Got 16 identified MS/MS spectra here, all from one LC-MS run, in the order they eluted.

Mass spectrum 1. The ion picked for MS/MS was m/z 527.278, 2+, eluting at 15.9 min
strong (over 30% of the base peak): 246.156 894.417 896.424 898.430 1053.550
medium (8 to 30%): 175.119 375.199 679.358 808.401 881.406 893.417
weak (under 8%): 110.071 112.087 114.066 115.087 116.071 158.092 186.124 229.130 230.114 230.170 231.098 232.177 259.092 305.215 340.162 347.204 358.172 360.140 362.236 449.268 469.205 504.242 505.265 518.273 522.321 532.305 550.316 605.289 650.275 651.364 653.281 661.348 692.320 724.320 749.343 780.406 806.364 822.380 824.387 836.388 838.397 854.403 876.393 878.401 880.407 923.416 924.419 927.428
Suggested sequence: (+304.21)-GSTEEAR
Confidence: 99%
Calculated monoisotopic mass: 1052.5423 Da | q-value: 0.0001
Ions assigned: immonium R-NH3 at 112.087, y1-NH3 at 158.092, y1 at 175.119, y2-NH3 at 229.130, y2 at 246.156, cleaved tag at 305.215, y3-NH3 at 358.172, internal TEE at 360.140, b1 at 362.236, y3 at 375.199, b2 at 449.268, y4 at 504.242, prec-H2O++ at 518.273, a3 at 522.321, b3-H2O at 532.305, b3 at 550.316, y5 at 605.289, a4 at 651.364, b4-H2O at 661.348, b4 at 679.358, y6 at 692.320, a5 at 780.406, b5 at 808.401, prec at 1053.550

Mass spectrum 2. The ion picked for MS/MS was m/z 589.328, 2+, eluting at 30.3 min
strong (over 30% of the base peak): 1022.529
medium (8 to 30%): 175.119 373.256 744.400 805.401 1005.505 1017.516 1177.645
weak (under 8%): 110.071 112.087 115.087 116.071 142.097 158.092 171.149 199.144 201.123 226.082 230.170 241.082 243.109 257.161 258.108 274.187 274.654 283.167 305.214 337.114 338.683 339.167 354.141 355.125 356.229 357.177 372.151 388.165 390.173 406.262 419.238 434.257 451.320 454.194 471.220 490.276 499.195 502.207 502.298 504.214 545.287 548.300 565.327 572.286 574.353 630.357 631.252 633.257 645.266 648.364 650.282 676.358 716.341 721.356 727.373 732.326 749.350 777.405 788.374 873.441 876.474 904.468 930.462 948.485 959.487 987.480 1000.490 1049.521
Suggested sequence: (+304.21)-ENQEVVR
Confidence: 99%
Calculated monoisotopic mass: 1176.6423 Da | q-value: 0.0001
Ions assigned: immonium R-NH3 at 112.087, y1-NH3 at 158.092, y1 at 175.119, y2-NH3 at 257.161, y2 at 274.187, cleaved tag at 305.214, internal QEV-H2O at 339.167, internal NQE-H2O at 354.141, y3-NH3 at 356.229, internal QEV at 357.177, internal NQE at 372.151, y3 at 373.256, a1 at 406.262, b1 at 434.257, internal NQEV at 471.220, y4 at 502.298, b2 at 548.300, y5 at 630.357, a3 at 648.364, b3 at 676.358, y6-NH3 at 727.373, y6 at 744.400, a4 at 777.405, b4-NH3 at 788.374, b4 at 805.401, a5 at 876.474, b5 at 904.468, prec at 1177.645

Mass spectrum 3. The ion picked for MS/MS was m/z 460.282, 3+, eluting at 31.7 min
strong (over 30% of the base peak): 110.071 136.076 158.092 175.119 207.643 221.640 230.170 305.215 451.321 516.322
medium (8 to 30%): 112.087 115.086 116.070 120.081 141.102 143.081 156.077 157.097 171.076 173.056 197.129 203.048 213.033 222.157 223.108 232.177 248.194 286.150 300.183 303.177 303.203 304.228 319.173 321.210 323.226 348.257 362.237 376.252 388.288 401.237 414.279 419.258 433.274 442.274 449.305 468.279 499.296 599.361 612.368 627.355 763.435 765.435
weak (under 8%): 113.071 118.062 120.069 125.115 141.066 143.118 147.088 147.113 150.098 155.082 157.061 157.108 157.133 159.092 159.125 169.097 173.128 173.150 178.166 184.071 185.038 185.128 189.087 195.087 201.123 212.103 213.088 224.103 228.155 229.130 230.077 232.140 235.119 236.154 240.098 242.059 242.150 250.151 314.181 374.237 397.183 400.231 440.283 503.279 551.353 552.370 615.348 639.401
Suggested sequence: (+304.21)-HGQISTK(+304.21)
Confidence: 95%
Calculated monoisotopic mass: 1377.8225 Da | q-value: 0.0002
Ions assigned: immonium H at 110.071, b1++ at 221.640, b2++ at 250.151, cleaved tag at 305.215, b3++ at 314.181, a1 at 414.279, b1 at 442.274, y1 at 451.321, b2 at 499.296, y2 at 552.370, a3 at 599.361, b3 at 627.355, y3 at 639.401

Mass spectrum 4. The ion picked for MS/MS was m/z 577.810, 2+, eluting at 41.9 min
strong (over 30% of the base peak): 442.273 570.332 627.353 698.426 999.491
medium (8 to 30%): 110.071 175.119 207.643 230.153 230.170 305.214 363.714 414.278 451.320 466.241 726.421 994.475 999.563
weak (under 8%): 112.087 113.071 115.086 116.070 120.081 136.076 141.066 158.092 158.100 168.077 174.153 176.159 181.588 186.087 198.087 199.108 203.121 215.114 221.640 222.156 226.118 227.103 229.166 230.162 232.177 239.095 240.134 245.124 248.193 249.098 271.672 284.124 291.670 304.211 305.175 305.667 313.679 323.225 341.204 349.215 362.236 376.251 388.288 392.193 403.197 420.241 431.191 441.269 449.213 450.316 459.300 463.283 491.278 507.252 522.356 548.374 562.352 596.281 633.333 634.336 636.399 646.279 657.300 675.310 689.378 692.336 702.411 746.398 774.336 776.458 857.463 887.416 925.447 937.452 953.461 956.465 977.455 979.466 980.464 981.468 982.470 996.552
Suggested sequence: (+304.21)-GTPEGFSR
Confidence: 90%
Calculated monoisotopic mass: 1153.6052 Da | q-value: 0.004
Ions assigned: immonium R-NH3 at 112.087, immonium F at 120.081, y1-NH3 at 158.092, y1 at 175.119, y2-NH3 at 245.124, cleaved tag at 305.214, b1 at 362.236, y3-NH3 at 392.193, y4-NH3 at 449.213, b2 at 463.283, y4 at 466.241, y6-NH3 at 675.310, b4 at 689.378, y6 at 692.336, b5 at 746.398

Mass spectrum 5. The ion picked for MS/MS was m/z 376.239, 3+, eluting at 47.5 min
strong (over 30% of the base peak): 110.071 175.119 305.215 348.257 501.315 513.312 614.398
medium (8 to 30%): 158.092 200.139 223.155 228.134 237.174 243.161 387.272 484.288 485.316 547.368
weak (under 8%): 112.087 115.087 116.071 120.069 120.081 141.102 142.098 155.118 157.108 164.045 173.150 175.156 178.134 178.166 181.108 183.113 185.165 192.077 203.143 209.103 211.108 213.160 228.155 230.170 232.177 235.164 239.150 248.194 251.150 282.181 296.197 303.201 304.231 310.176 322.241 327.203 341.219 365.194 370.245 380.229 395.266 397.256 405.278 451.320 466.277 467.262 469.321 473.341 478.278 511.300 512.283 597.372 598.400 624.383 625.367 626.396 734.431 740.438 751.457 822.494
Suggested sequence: (+304.21)-AHINLVR
Confidence: 99%
Calculated monoisotopic mass: 1125.6943 Da | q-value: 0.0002
Ions assigned: immonium H at 110.071, immonium R-NH3 at 112.087, y1-H2O at 157.108, y1-NH3 at 158.092, y1 at 175.119, internal LV-CO at 185.165, internal IN-CO at 200.139, internal LV at 213.160, internal HI-CO at 223.155, internal IN at 228.134, internal HI at 251.150, cleaved tag at 305.215, internal NLV at 327.203, internal INL at 341.219, a1 at 348.257, internal HIN at 365.194, y3-NH3 at 370.245, y3 at 387.272, internal HINL at 478.278, y4-NH3 at 484.288, a2 at 485.316, y4 at 501.315, b2 at 513.312, y5-NH3 at 597.372, a3 at 598.400, y5 at 614.398, b3 at 626.396, y6-NH3 at 734.431, b4 at 740.438, y6 at 751.457

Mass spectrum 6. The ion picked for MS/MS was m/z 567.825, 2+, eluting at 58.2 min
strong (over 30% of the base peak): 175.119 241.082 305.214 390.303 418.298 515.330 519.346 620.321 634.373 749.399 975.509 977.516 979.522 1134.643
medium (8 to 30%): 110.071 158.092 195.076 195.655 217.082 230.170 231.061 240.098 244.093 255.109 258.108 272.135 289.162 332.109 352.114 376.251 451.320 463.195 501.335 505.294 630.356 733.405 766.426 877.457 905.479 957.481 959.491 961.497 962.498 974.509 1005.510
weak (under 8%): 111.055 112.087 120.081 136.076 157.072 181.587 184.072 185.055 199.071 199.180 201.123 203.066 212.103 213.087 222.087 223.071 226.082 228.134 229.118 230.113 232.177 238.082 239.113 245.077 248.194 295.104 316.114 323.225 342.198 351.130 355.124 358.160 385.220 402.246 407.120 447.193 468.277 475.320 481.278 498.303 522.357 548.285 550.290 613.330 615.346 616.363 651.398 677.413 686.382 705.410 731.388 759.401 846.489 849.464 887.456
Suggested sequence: (+304.21)-AEDLLNR
Confidence: 99%
Calculated monoisotopic mass: 1133.6365 Da | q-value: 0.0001
Ions assigned: immonium R-NH3 at 112.087, y1-NH3 at 158.092, y1 at 175.119, y2-NH3 at 272.135, y2 at 289.162, cleaved tag at 305.214, internal EDL at 358.160, b1 at 376.251, y3-NH3 at 385.220, y3 at 402.246, y4-NH3 at 498.303, b2 at 505.294, y4 at 515.330, y5-NH3 at 613.330, b3 at 620.321, y5 at 630.356, a4 at 705.410, b4 at 733.405, y6 at 759.401, b5 at 846.489, prec at 1134.643

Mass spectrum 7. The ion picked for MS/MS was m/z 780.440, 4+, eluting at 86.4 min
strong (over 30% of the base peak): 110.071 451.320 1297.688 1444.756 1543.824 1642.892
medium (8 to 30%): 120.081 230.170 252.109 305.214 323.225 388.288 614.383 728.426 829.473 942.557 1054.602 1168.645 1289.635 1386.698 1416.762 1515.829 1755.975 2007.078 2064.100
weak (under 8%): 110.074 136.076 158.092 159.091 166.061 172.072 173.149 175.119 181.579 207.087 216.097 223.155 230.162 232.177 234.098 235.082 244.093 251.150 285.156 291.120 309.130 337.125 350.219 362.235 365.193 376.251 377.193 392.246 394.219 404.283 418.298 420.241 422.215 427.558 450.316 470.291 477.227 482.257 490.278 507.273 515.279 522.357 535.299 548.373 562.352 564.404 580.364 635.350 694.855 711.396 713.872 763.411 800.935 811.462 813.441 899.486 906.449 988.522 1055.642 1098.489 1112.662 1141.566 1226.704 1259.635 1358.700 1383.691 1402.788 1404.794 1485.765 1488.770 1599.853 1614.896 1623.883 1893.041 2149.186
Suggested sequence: (+304.21)-SDK(+304.21)DNEFVVIHNGIITNYK(+304.21)
Confidence: 99%
Calculated monoisotopic mass: 3117.7280 Da | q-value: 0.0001
Ions assigned: immonium H at 110.071, immonium F at 120.081, immonium Y at 136.076, internal NG at 172.072, internal TN at 216.097, internal IH-CO at 223.155, internal NE at 244.093, internal IH at 251.150, internal HN at 252.109, internal NGI at 285.156, cleaved tag at 305.214, internal HNG at 309.130, internal VIH at 350.219, internal IHN at 365.193, b1 at 392.246, internal IHNG at 422.215, y1 at 451.320, b3++ at 470.291, b2 at 507.273, y2 at 614.383, y3-NH3 at 711.396, b7-H2O++ at 713.872, y3 at 728.426, b8-H2O++ at 763.411, y4-H2O at 811.462, b9-NH3++ at 813.441, y4 at 829.473, y5 at 942.557, b4 at 1054.602, y6 at 1055.642, y7 at 1112.662, b5 at 1168.645, y8 at 1226.704, b6 at 1297.688, a7 at 1416.762, b7 at 1444.756, a8 at 1515.829, b8 at 1543.824, a9 at 1614.896, b9 at 1642.892, b10 at 1755.975, b11 at 1893.041, b12 at 2007.078, b13 at 2064.100

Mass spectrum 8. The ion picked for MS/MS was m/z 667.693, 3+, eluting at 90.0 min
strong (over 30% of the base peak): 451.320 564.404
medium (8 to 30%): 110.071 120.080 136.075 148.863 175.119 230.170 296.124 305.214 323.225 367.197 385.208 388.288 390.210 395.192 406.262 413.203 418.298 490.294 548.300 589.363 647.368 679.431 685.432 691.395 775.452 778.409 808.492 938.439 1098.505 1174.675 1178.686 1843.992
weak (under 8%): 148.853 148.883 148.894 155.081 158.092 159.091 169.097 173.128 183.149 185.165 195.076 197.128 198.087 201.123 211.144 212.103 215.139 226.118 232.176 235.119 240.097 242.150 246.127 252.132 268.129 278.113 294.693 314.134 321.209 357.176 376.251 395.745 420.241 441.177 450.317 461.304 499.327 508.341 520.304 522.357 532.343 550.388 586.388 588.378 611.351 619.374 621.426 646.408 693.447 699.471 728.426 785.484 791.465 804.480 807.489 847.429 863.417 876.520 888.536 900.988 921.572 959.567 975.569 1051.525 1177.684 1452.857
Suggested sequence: (+304.21)-DQVMC(+57.02)IEQEIK(+304.21)
Confidence: 99%
Calculated monoisotopic mass: 2000.0568 Da | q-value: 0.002
Ions assigned: cleaved tag at 305.214, b1 at 420.241, y1 at 451.320, a2 at 520.304, b2 at 548.300, y2 at 564.404, a3 at 619.374, b3 at 647.368, y3 at 693.447, b4 at 778.409, y4-NH3 at 804.480, b5 at 938.439, b6 at 1051.525

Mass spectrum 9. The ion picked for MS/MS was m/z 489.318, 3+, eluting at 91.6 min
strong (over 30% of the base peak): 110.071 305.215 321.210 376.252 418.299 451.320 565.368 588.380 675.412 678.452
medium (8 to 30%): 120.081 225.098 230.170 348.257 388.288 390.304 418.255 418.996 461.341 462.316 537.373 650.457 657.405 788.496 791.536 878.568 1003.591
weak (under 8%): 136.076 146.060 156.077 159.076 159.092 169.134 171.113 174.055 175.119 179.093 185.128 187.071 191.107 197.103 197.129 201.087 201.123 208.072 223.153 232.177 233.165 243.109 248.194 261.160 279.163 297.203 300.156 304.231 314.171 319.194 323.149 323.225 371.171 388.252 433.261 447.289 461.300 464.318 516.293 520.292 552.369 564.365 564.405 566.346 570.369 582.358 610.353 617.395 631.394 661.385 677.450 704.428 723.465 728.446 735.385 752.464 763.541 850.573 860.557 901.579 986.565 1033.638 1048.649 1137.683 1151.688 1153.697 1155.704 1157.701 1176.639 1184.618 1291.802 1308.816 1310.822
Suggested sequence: (+304.21)-LFLLSHK(+304.21)
Confidence: 99%
Calculated monoisotopic mass: 1464.9314 Da | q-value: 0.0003
Ions assigned: immonium H at 110.071, immonium F at 120.081, internal SH-CO at 197.103, internal LS at 201.123, internal SH at 225.098, internal FL-CO at 233.165, internal FL at 261.160, cleaved tag at 305.215, a1 at 390.304, b1 at 418.299, y1 at 451.320, a2 at 537.373, b2 at 565.368, y2-H2O at 570.369, y2 at 588.380, a3 at 650.457, y3-H2O at 657.405, y3 at 675.412, b3 at 678.452, a4 at 763.541, y4 at 788.496, b4 at 791.536, a5 at 850.573, b5-H2O at 860.557, b5 at 878.568, y5 at 901.579, y6 at 1048.649

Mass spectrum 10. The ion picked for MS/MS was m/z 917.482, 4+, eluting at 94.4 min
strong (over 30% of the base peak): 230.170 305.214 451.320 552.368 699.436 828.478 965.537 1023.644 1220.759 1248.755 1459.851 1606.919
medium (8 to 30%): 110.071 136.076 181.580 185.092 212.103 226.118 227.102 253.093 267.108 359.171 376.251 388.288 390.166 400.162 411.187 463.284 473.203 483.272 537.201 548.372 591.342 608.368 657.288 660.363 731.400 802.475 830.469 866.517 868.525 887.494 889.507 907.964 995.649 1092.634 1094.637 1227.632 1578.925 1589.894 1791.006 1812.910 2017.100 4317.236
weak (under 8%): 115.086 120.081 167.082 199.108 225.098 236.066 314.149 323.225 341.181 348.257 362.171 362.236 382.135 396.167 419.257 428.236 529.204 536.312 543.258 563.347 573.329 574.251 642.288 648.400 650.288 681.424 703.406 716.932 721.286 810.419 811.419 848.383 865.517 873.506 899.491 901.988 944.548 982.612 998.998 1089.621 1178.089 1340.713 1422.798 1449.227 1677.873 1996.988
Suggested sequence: (+304.21)-ASQK(+304.21)PQPNFPSPEYM(+15.99)IFDHEFTK(+304.21)
Confidence: 99%
Calculated monoisotopic mass: 3665.9010 Da | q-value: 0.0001
Ions assigned: immonium H at 110.071, immonium F at 120.081, immonium Y at 136.076, internal PS-H2O at 167.082, internal PS at 185.092, internal PE-CO at 199.108, internal PN at 212.103, internal DH-CO at 225.098, internal PQ at 226.118, internal PE at 227.102, internal DH at 253.093, internal HE at 267.108, cleaved tag at 305.214, a1 at 348.257, internal PNF at 359.171, b1 at 376.251, internal DHE at 382.135, internal PEY at 390.166, internal FDH at 400.162, internal PSPE at 411.187, y1 at 451.320, b2 at 463.284, y5++ at 483.272, internal FDHE at 529.204, internal PEYM(+15.99) at 537.201, internal PNFPS at 543.258, y2 at 552.368, a3 at 563.347, b3-H2O at 573.329, internal PSPEY at 574.251, b3 at 591.342, internal SQK(+304.21) at 648.400, internal PEYM(+15.99)I at 650.288, y3-H2O at 681.424, y3 at 699.436, internal PSPEYM(+15.99) at 721.286, y4 at 828.478, b11-NH3++ at 887.494, y5 at 965.537, a4 at 995.649, b4 at 1023.644, a6 at 1220.759, y7 at 1227.632, b6 at 1248.755, y8 at 1340.713, b8 at 1459.851, a9 at 1578.925, b9-NH3 at 1589.894, b9 at 1606.919, b11 at 1791.006, y12-CH4SO at 1812.910, y14-CH4SO at 1996.988, b13 at 2017.100

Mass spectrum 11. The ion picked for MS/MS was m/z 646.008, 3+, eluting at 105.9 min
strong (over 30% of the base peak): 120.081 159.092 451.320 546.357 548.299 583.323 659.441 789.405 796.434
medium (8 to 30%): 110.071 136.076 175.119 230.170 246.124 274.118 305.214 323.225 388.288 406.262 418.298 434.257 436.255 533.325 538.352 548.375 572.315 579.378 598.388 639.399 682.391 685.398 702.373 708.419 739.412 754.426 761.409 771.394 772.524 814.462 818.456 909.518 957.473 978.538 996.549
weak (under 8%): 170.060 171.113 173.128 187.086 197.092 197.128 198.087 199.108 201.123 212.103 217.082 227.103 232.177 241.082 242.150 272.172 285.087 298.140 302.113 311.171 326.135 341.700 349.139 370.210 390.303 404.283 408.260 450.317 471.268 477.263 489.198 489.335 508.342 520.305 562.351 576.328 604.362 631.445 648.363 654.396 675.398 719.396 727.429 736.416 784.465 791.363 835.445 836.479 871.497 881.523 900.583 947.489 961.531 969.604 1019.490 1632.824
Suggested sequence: (+304.21)-ENPGSWFSEFK(+304.21)
Confidence: 99%
Calculated monoisotopic mass: 1935.0024 Da | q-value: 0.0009
Ions assigned: immonium F at 120.081, immonium W at 159.092, cleaved tag at 305.214, a1 at 406.262, b1 at 434.257, y1 at 451.320, a2 at 520.305, b2 at 548.299, y2 at 598.388, b4 at 702.373, y3 at 727.429, a5 at 761.409, b5-H2O at 771.394, b5 at 789.405, y4 at 814.462, b6-H2O at 957.473, y5 at 961.531
Probable co-eluting peptide: (+304.21)-MFVGGLSWDTSK(+304.21)/3 at m/z 646.02, with y2 at 538.352, b2 at 583.323, y3 at 639.399, b3 at 682.391, b4 at 739.412, y4 at 754.426, b5 at 796.434, b6 at 909.518, b7 at 996.549

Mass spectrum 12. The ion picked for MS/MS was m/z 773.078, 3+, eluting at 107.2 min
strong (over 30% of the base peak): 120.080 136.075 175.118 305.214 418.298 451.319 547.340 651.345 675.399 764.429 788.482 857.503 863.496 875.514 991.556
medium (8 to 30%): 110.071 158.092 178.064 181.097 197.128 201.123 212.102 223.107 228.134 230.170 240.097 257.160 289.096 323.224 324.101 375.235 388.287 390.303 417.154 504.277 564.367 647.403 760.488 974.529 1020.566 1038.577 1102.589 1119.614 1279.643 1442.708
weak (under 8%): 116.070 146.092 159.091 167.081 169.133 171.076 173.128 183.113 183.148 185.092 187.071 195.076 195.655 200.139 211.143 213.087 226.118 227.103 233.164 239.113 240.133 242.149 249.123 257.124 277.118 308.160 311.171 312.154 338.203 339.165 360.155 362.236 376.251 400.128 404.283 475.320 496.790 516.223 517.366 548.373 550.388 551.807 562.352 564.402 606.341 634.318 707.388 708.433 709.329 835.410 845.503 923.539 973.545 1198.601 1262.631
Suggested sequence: (+304.21)-IEQLSYC(+57.02)QQVLFETVR
Confidence: 99%
Calculated monoisotopic mass: 2316.2109 Da | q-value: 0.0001
Ions assigned: immonium F at 120.080, immonium Y at 136.075, y1-NH3 at 158.092, internal LS-CO at 173.128, y1 at 175.118, internal LS-H2O at 183.113, internal QV-CO at 200.139, internal LS at 201.123, internal QV at 228.134, internal QL at 242.149, internal FE-CO at 249.123, internal QQ at 257.124, y2-NH3 at 257.160, internal FE at 277.118, internal C(+57.02)Q at 289.096, cleaved tag at 305.214, internal YC(+57.02) at 324.101, y3 at 375.235, a1 at 390.303, internal C(+57.02)QQ at 417.154, b1 at 418.298, y4 at 504.277, internal C(+57.02)QQV at 516.223, b2 at 547.340, y5-NH3 at 634.318, a3 at 647.403, y5 at 651.345, b3 at 675.399, a4 at 760.488, y6 at 764.429, b4 at 788.482, b5-H2O at 857.503, y7 at 863.496, b5 at 875.514, y8-H2O at 973.545, y8-NH3 at 974.529, y8 at 991.556, b6-H2O at 1020.566, b6 at 1038.577, y9-NH3 at 1102.589, y9 at 1119.614, b7 at 1198.601, y10 at 1279.643, y11 at 1442.708

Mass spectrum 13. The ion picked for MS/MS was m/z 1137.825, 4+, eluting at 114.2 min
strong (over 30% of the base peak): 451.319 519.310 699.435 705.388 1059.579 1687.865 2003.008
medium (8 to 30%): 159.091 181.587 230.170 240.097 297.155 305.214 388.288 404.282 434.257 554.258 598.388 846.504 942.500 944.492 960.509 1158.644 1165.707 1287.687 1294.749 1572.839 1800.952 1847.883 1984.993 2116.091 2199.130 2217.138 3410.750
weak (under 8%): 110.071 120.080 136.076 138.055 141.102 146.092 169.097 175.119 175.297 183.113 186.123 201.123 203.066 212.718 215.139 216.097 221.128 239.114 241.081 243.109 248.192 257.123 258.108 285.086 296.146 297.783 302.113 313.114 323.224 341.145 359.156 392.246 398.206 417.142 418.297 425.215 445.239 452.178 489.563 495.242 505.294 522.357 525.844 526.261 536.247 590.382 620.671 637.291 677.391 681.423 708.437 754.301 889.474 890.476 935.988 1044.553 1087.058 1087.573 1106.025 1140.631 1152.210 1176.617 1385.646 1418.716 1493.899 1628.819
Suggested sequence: (+304.21)-EALK(+304.21)DEYDDLSDLTPAQQETLSDWDSQFTFK(+304.21)
Confidence: 99%
Calculated monoisotopic mass: 4547.2689 Da | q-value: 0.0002
Ions assigned: immonium F at 120.080, immonium Y at 136.076, internal PA-CO at 141.102, immonium W at 159.091, internal PA at 169.097, internal LS-H2O at 183.113, internal LS at 201.123, internal SD at 203.066, internal LT at 215.139, internal SQ at 216.097, internal QE-H2O at 240.097, internal QQ at 257.123, internal QE at 258.108, internal PAQ at 297.155, internal DW at 302.113, cleaved tag at 305.214, internal QET-H2O at 341.145, internal QET at 359.156, internal TPAQ at 398.206, internal DWD at 417.142, internal PAQQ at 425.215, b1 at 434.257, y1 at 451.319, b2 at 505.294, b4++ at 525.844, internal PAQQE at 554.258, a3 at 590.382, y2 at 598.388, y3-H2O at 681.423, y3 at 699.435, y4 at 846.504, b11-NH3++ at 935.988, b11++ at 944.492, b5 at 1165.707, y7 at 1176.617, b6 at 1294.749, b8 at 1572.839, b9 at 1687.865, b10 at 1800.952, b12-H2O at 1984.993, b12 at 2003.008, b13 at 2116.091, b14-H2O at 2199.130, b14 at 2217.138

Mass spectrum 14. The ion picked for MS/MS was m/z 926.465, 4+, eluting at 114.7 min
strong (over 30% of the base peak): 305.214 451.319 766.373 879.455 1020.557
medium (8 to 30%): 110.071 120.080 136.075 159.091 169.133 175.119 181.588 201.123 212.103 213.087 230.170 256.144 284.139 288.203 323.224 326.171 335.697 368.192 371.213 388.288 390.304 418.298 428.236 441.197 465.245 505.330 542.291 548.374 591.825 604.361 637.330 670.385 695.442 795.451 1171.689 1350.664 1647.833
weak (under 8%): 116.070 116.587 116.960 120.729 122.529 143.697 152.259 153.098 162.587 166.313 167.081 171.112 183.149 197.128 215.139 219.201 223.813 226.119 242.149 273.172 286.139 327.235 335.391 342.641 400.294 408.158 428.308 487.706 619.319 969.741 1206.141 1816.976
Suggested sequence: (+304.21)-C(+57.02)ATELPWAPDLDLGPDPSLSQDPGAAALHDLR
Confidence: 90%
Calculated monoisotopic mass: 3701.8320 Da | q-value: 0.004
Ions assigned: immonium H at 110.071, immonium W at 159.091, y1 at 175.119, internal PGA at 226.119, internal DLG at 286.139, y2 at 288.203, cleaved tag at 305.214, internal PDL at 326.171, internal PGAAA at 368.192, internal PDLD at 441.197, b1 at 465.245, b3-H2O at 619.319, b3 at 637.330, b4 at 766.373, y7 at 795.451, b5 at 879.455, y10 at 1020.557, y13 at 1350.664, y16 at 1647.833

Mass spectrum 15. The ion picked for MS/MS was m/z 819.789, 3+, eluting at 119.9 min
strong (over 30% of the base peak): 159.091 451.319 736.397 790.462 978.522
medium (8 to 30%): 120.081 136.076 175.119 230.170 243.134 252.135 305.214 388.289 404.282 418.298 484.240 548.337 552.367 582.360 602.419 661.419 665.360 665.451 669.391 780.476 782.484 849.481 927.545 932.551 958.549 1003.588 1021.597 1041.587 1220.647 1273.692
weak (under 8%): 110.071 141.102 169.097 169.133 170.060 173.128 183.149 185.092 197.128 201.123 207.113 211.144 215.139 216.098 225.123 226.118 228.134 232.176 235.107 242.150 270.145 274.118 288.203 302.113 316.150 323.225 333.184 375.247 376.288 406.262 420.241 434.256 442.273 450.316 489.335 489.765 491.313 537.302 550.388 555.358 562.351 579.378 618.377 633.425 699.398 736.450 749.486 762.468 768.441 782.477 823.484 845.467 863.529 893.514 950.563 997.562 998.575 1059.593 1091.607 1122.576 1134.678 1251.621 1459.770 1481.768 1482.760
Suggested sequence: (+304.21)-VSGLEPATVDWAFDLTK(+304.21)
Confidence: 99%
Calculated monoisotopic mass: 2456.3448 Da | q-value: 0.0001
Ions assigned: immonium F at 120.081, immonium W at 159.091, internal PAT-H2O at 252.135, internal PAT at 270.145, cleaved tag at 305.214, internal TVD at 316.150, a1 at 376.288, b1 at 404.282, y1 at 451.319, internal PATVD at 484.240, b2 at 491.313, b3 at 548.337, y2 at 552.367, a4 at 633.425, b4 at 661.419, y3 at 665.451, y4-H2O at 762.468, y4 at 780.476, b5 at 790.462, y5 at 927.545, b7 at 958.549, y6 at 998.575, b8-H2O at 1041.587, b8 at 1059.593, b10 at 1273.692, b11 at 1459.770

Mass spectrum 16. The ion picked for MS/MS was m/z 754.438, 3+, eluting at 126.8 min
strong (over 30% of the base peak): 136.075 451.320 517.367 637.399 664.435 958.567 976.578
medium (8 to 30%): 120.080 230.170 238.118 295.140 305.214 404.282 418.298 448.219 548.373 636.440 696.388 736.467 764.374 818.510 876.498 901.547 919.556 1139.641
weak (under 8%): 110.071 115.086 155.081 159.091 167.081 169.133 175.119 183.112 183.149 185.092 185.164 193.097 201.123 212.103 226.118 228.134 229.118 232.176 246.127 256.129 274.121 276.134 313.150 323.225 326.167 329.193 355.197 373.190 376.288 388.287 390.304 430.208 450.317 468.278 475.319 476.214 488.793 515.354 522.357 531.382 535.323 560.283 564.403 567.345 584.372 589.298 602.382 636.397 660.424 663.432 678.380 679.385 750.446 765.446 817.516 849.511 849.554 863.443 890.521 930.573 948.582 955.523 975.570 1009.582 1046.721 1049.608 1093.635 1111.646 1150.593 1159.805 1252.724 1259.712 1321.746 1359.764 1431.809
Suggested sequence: (+304.21)-VIFPGTGYLC(+57.02)LVWK(+304.21)
Confidence: 99%
Calculated monoisotopic mass: 2260.2939 Da | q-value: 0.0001
Ions assigned: immonium F at 120.080, immonium Y at 136.075, internal PG at 155.081, immonium W at 159.091, internal PGT-H2O at 238.118, internal LC(+57.02)-CO at 246.127, internal PGT at 256.129, internal LC(+57.02) at 274.121, cleaved tag at 305.214, internal PGTG at 313.150, internal C(+57.02)LV at 373.190, a1 at 376.288, b1 at 404.282, y1 at 451.320, internal PGTGY at 476.214, b2 at 517.367, internal PGTGYL at 589.298, a3 at 636.440, y2 at 637.399, b3 at 664.435, y3 at 736.467, b5 at 818.510, y4 at 849.554, b6-H2O at 901.547, b6 at 919.556, a7 at 948.582, b7-H2O at 958.567, b7 at 976.578, y5 at 1009.582, a8 at 1111.646, b8 at 1139.641, b9 at 1252.724

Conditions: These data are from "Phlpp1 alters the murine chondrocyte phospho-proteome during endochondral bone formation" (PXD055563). The sample analysed here came from Mus musculus. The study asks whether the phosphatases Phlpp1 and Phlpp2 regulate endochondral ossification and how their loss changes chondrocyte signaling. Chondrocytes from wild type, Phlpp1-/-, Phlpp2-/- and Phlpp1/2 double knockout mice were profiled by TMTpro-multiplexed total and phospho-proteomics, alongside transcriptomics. The sample: material: chondrocytes; extract: total protein (unenriched); fraction: 08. Digestion enzyme: trypsin. For these measurements the instrument was Orbitrap Fusion Lumos.